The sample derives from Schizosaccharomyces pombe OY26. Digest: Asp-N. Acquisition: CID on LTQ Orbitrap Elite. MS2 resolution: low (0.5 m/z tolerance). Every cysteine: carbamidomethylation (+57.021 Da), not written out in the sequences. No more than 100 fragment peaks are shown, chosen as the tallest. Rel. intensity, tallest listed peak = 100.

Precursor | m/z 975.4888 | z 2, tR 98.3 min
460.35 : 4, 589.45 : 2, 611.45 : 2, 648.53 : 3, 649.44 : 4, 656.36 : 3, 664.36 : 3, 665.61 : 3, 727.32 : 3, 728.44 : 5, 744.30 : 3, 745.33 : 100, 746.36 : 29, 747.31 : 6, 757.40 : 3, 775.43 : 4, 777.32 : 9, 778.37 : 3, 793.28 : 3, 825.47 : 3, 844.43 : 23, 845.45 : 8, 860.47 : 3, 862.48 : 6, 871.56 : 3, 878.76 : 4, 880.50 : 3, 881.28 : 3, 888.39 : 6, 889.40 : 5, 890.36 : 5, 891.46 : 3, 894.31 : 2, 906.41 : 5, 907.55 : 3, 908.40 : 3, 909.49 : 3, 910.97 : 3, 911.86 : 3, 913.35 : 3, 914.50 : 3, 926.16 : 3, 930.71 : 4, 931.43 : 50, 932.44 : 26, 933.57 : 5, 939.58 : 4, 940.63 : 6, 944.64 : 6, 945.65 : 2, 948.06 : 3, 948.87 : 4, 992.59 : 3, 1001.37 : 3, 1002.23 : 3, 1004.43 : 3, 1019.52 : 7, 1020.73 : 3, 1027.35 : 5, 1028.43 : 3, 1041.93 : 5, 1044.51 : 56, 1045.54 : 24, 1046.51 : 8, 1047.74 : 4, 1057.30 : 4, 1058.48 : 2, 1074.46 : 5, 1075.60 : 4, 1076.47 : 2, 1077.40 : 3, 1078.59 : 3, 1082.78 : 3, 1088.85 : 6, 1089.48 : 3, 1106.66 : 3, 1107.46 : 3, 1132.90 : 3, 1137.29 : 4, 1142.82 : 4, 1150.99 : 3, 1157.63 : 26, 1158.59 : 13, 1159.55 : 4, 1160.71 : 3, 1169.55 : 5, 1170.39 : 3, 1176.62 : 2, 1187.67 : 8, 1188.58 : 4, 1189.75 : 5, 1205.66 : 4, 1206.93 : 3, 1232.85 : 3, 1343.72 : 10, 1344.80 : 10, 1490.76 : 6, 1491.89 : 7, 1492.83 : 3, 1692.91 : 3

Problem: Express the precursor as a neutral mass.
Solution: The neutral mass is 1948.963 Da, from (m/z − 1.00728) × 2.

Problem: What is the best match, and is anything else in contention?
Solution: [Acetyl]-SKSDFWILSVPSRGGSNA, 0.98

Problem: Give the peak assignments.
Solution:
745.33 → y8
844.43 → y9
931.43 → y10
1044.51 → y11
1157.63 → y12
1343.72 → y13
1490.76 → y14
1692.91 → y16
793.28 → b6
906.41 → b7
1019.52 → b8
1106.66 → b9
1205.66 → b10
727.32 → y8-H2O
913.35 → y10-H2O
775.43 → b6-H2O
888.39 → b7-H2O
1089.48 → b9-NH3
1187.67 → b10-H2O
746.36 → y8 13C
845.45 → y9 13C
907.55 → b7 13C
932.44 → y10 13C
1045.54 → y11 13C
1158.59 → y12 13C
1344.80 → y13 13C

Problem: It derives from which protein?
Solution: V-type proton ATPase subunit C (vma5, Q9HDW6), residues 2 to 19.

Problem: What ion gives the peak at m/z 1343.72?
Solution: The signal at m/z 1343.72 corresponds to y13, namely the last 13 residues (WILSVPSRGGSNA), charge 1+.